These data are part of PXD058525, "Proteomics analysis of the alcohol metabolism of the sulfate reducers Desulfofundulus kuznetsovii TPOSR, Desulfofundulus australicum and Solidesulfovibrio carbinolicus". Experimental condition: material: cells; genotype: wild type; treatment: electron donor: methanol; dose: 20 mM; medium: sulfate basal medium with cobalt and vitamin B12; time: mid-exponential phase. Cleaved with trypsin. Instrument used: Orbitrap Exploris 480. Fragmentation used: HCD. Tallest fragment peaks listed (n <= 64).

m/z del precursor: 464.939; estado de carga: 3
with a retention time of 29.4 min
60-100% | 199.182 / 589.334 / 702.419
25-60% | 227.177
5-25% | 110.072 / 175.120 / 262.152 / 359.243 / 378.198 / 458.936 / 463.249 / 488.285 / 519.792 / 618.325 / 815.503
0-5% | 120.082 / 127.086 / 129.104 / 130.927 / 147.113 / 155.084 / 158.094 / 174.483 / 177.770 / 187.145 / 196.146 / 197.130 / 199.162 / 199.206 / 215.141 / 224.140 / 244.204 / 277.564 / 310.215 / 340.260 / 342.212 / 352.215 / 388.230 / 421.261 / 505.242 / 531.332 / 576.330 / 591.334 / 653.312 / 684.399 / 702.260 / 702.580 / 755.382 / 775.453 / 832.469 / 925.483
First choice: QLILGLHLQDSR
ID confidence: 99%
Modified residues: none; Molecular formula: C61H105N19O18; Calculated mass: 1391.7885 Da; Backbone bonds with an ion: 8 of 11; Protein: Glycosyltransferase (C3Y92_09645, A0A4P6HK03); Precursor neutral mass: 1391.795 Da
Marked peaks: {"175.12": "y1", "262.15": "y2", "505.24": "y4", "618.33": "y5", "755.38": "y6", "378.20": "y6 2+", "925.48": "y8", "463.25": "y8 2+", "519.79": "y9 2+", "576.33": "y10 2+", "158.09": "y1-NH3", "224.14": "b2-H2O", "458.94": "precursor-H2O 3+", "110.07": "immonium H"}
Apparently also in the isolation window: LLITEALR/2 at m/z 464.80, with b2 227.18, b3 340.26, y3 359.24, y4 488.29, y5 589.33, y6 702.42, y7 815.50